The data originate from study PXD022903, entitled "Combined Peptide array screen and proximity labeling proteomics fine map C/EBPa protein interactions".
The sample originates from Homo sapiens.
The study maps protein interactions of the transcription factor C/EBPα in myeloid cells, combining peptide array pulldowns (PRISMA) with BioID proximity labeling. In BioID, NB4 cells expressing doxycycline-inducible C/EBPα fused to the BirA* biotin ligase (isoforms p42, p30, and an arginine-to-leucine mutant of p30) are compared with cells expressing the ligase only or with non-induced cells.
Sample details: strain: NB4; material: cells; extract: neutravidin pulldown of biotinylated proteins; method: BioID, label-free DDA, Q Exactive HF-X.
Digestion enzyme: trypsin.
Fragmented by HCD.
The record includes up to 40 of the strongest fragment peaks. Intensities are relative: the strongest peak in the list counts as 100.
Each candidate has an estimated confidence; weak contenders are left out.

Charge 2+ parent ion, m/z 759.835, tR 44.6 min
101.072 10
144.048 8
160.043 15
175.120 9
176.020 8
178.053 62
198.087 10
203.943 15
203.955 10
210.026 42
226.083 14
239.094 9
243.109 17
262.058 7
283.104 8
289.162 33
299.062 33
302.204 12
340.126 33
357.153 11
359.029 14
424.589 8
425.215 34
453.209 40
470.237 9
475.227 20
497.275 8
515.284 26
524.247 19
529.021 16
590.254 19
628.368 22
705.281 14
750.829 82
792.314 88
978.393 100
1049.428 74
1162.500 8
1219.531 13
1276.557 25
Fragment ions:
  101.072 a1
  175.120 y1
  226.083 b2-NH3
  243.109 b2
  283.104 b3-NH3
  289.162 y3
  340.126 b4-NH3
  357.153 b4
  453.209 b5-NH3
  470.237 b5
  475.227 y5
  524.247 b6-NH3
  590.254 y6
  705.281 y7
  750.829 prec-H2O++
  792.314 y8
  978.393 y9
  1049.428 y10
  1219.531 y12
  1276.557 y13
Possible sequences:
1. QNGGLAWSDDADGGR	99%
Modifications: none
Theoretical neutral mass: 1517.6495 Da
Bonds covered: 11 of 14
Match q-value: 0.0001
From protein: AT-rich interactive domain-containing protein 3B (ARID3B, Q8IVW6)
Protein's organism: Homo sapiens
Observed mass: 1517.655 Da
Stretches of unproven order: Q1-N2, A11-D12